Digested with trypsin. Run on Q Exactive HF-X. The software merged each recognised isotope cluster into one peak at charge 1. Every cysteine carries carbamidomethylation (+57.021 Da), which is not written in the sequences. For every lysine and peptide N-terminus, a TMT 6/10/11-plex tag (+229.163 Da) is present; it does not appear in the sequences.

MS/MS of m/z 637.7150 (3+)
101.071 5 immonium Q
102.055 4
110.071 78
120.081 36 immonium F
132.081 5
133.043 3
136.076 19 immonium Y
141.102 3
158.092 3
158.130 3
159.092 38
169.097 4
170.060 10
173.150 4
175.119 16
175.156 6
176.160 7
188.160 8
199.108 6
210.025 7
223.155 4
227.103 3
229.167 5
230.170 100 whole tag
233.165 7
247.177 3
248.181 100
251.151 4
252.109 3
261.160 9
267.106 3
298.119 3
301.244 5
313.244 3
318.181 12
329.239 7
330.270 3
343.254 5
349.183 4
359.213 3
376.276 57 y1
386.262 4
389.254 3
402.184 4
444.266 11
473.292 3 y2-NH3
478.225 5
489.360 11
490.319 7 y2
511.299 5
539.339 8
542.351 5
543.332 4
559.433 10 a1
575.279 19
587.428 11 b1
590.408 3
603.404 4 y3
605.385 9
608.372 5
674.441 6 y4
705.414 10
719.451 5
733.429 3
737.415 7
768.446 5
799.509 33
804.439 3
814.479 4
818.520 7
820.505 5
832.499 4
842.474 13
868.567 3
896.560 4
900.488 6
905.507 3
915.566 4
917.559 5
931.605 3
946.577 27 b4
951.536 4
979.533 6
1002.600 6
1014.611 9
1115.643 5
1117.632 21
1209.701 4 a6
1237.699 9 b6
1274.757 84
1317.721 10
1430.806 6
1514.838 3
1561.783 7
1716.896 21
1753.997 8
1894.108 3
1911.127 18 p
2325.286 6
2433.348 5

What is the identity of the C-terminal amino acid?
Lysine, written K.

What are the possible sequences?
KPFDYQALNK - probable, 95%
Likely co-fragmented peptide: VNVYHHLVETLK/3 at m/z 637.38, with y2 (489.36), b3 (542.35), y3 (590.41), b4 (705.41), y4 (719.45), y5 (818.52), b5 (842.47), y6 (931.61), b6 (979.53)